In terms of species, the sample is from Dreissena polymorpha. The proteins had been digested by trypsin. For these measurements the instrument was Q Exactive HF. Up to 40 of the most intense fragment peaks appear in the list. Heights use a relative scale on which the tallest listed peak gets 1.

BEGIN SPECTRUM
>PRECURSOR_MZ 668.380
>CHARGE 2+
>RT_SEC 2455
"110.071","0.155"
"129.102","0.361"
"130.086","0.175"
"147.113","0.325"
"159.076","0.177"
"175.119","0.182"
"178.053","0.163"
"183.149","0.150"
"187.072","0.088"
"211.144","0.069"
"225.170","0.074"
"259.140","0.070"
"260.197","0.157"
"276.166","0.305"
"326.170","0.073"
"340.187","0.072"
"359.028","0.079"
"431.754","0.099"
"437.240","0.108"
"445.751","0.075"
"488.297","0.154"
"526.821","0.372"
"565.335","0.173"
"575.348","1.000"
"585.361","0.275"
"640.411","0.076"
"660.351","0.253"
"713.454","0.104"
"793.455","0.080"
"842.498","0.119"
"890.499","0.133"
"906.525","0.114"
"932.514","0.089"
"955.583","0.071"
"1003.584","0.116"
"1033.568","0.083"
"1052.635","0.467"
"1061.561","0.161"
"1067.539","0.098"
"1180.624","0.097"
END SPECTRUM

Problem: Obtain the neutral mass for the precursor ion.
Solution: By the relation M = (m/z − 1.00728) × 2, M is 1334.745 Da.

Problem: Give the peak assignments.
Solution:
  147.11 y1+ +K
  260.20 y2+ +I
  585.36 y5+ +PEV
  713.45 y6+ +K
  842.50 y7+ +E
  955.58 y8+ +L
  1052.64 y9+ +P
  526.82 y9++
  575.35 y10++ +P
  187.07 b2+ +DA
  129.10 y1-H2O+
  130.09 y1-NH3+
  159.08 a2+
  183.15 PL-CO internal
  211.14 PL internal
  326.17 PEV internal
  340.19 PLE internal
  437.24 PPLE internal
  565.34 PPLEK internal

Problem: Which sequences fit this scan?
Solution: {"DAPPLEKPEVIK": "99%"}
Looks chimeric with: RISGLIYEETR [z=2] - y1+ 175.12, y2+ 276.17, b6+ 640.41, b8+ 932.51, b9+ 1061.56, y9+ 1067.54, y10+ 1180.62